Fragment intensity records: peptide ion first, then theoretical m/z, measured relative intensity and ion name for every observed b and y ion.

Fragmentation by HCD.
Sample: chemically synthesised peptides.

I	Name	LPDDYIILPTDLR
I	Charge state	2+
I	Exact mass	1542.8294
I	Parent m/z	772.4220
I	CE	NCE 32
        mz  Intensity        ion
================================
   175.119         70       y(1)
   211.144         60       b(2)
   288.203        749       y(2)
   326.171         60       b(3)
   403.230         20       y(3)
   441.198        200       b(4)
   504.278         20       y(4)
   601.330        759       y(5)
   604.261        500       b(5)
   714.414        639       y(6)
   715.880         70   y(12) 2+
   717.345        320       b(6)
   827.499        999       y(7)
   830.429        130       b(7)
   940.583        470       y(8)
   943.513         20       b(8)
  1103.646        210       y(9)
  1218.673        120      y(10)
  1333.700        210      y(11)
  1430.753         40      y(12)

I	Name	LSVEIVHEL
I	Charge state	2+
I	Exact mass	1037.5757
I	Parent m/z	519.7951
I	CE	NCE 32
        mz  Intensity        ion
================================
   132.102         40       y(1)
   201.123        529       b(2)
   261.145         20       y(2)
   300.192         20       b(3)
   398.203        999       y(3)
   419.737         30    y(7) 2+
   429.234        130       b(4)
   463.253         30    y(8) 2+
   497.272        300       y(4)
   542.318         20       b(5)
   610.356        350       y(5)
   739.398        579       y(6)
   838.467        360       y(7)
   907.488         90       b(8)
   925.499        470       y(8)

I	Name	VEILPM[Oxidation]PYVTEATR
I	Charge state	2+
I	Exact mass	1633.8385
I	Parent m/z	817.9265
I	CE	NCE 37
        mz  Intensity        ion
================================
   175.119         60       y(1)
   229.118        999       b(2)
   276.167         20       y(2)
   342.202        250       b(3)
   347.204         70       y(3)
   468.743         30    y(8) 2+
   476.246         20       y(4)
   542.261         20    y(9) 2+
   577.294         80       y(5)
   590.787         30   y(10) 2+
   676.362         70       y(6)
   839.426         60       y(7)
   936.479        709       y(8)
  1083.514         20       y(9)
  1180.567        130      y(10)

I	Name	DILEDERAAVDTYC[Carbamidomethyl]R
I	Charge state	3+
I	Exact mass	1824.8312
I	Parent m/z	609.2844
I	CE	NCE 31
        mz  Intensity        ion
================================
   175.119         30       y(1)
   229.118        180       b(2)
   342.202         20       b(3)
   498.213         30       y(3)
   556.269         30    y(9) 2+
   599.261        140       y(4)
   620.791        330   y(10) 2+
   678.304        210   y(11) 2+
   714.288        100       y(5)
   742.825        410   y(12) 2+
   799.367        999   y(13) 2+
   813.356         50       y(6)
  1013.490         30       b(9)

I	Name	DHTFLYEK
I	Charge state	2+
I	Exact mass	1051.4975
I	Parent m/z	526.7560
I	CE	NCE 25
        mz  Intensity        ion
================================
   147.113        240       y(1)
   253.093        999       b(2)
   276.155        130       y(2)
   354.141        180       b(3)
   439.219        150       y(3)
   469.243        420    y(7) 2+
   501.209         80       b(4)
   552.303         80       y(4)
   614.293        170       b(5)
   699.371        300       y(5)
   777.357        130       b(6)
   800.419        939       y(6)
   906.399        160       b(7)

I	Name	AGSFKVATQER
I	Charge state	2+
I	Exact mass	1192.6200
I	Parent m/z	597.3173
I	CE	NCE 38
        mz  Intensity        ion
================================
   129.066         60       b(2)
   175.119        180       y(1)
   216.098        180       b(3)
   304.162         20       y(2)
   363.166         30       b(4)
   416.238        100    y(7) 2+
   432.220         40       y(3)
   489.772         20    y(8) 2+
   491.261         30       b(5)
   533.268        160       y(4)
   561.799         50   y(10) 2+
   590.330         90       b(6)
   604.305        829       y(5)
   661.367         10       b(7)
   703.373        999       y(6)
   831.468        390       y(7)
   978.537         60       y(8)
  1065.569         30       y(9)

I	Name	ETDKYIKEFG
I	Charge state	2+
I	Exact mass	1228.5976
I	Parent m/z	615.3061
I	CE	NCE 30
        mz  Intensity        ion
================================
   223.108        999       y(2)
   352.150         90       y(3)
   442.747        120    y(7) 2+
   474.219         90       b(4)
   480.245        529       y(4)
   500.261        140    y(8) 2+
   504.256        300    b(8) 2+
   550.785        330    y(9) 2+
   577.790        300    b(9) 2+
   593.329        330       y(5)
   637.283        260       b(5)
   750.367        330       b(6)
   756.393        350       y(6)
   878.462         90       b(7)
   884.488        170       y(7)
  1007.504        200       b(8)

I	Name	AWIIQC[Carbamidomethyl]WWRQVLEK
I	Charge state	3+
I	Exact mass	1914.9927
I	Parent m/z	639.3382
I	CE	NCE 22
        mz  Intensity        ion
================================
   258.124        470       b(2)
   371.208         90       b(3)
   484.292         20       b(4)
   652.832         40    y(9) 2+
   716.861        160   y(10) 2+
   773.403        509   y(11) 2+
   829.945        999   y(12) 2+
   922.985         20   y(13) 2+

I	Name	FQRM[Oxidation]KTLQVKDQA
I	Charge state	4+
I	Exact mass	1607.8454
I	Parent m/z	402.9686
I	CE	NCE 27
        mz  Intensity        ion
================================
   216.621         60    b(3) 2+
   218.114         30       y(2)
   270.143         30    b(6) 3+
   276.134        190       b(2)
   344.201         70    y(9) 3+
   344.685         60    y(6) 2+
   350.524        160    b(8) 3+
   354.187        120    b(5) 2+
   404.710        340    b(6) 2+
   432.235        110       b(3)
   461.252        999    b(7) 2+
   464.587        709   b(11) 3+
   487.933         40   y(12) 3+
   507.273        110   b(12) 3+
   525.282        679    b(8) 2+
   560.304        240       y(5)
   574.816        709    b(9) 2+
   579.271         60       b(4)
   638.863        110   b(10) 2+
   696.377         50   b(11) 2+
   707.366         70       b(5)
   921.497         30       b(7)

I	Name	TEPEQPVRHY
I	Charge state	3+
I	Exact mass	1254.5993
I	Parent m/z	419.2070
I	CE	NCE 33
        mz  Intensity        ion
================================
   182.081        310       y(1)
   231.098        240       b(2)
   319.140        120       y(2)
   336.185         40    y(5) 2+
   400.214        120    y(6) 2+
   475.241        120       y(3)
   513.262        150    y(8) 2+
   574.310         60       y(4)
   671.362        999       y(5)
   799.421        250       y(6)
   928.464        240       y(7)

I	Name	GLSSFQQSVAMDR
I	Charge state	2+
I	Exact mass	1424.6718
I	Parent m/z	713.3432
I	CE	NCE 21
        mz  Intensity        ion
================================
   171.113        160       b(2)
   175.119        120       y(1)
   258.145        170       b(3)
   290.146        270       y(2)
   345.177         60       b(4)
   421.186        330       y(3)
   467.724         90    y(8) 2+
   492.223        909       y(4)
   541.258        140    y(9) 2+
   584.774        230   y(10) 2+
   591.292        240       y(5)
   620.304        180       b(6)
   628.290        919   y(11) 2+
   678.324        729       y(6)
   684.832         40   y(12) 2+
   748.362        210       b(7)
   806.383        649       y(7)
   835.394         90       b(8)
   934.441        999       y(8)
  1005.500        130      b(10)
  1081.510        320       y(9)
  1136.541        110      b(11)
  1168.542        220      y(10)
  1251.567         50      b(12)
  1255.574        160      y(11)

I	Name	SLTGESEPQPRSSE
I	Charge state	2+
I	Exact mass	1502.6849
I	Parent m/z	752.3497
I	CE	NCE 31
        mz  Intensity        ion
================================
   148.060         10       y(1)
   201.123        200       b(2)
   235.092         10       y(2)
   302.171         90       b(3)
   359.193         30       b(4)
   400.698         50    y(7) 2+
   478.226         20       y(4)
   488.235         50       b(5)
   575.278        390       y(5)
   652.292         60   y(12) 2+
   703.337         40       y(6)
   704.310         50       b(7)
   800.390        999       y(7)
   929.432        150       y(8)
  1016.464        350       y(9)
  1145.507         80      y(10)
  1202.528        220      y(11)
  1303.576        160      y(12)

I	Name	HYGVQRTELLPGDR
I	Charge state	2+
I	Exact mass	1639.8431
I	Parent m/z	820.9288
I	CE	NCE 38
        mz  Intensity        ion
================================
   175.119        999       y(1)
   290.146         40       y(2)
   301.130        559       b(2)
   347.167         40       y(3)
   358.151        130       b(3)
   444.220        470       y(4)
   457.219        110       b(4)
   486.238        110    b(8) 2+
   542.780         70    b(9) 2+
   557.304         90       y(5)
   585.278         20       b(5)
   599.322         40   b(10) 2+
   670.388        150       y(6)
   670.868         60   y(12) 2+
   741.379         50       b(6)
   752.399        100   y(13) 2+
   799.431        120       y(7)
   900.479        160       y(8)
   971.469        180       b(8)
  1056.580         50       y(9)
  1084.553        120       b(9)
  1197.637        150      b(10)
  1466.739        220      b(13)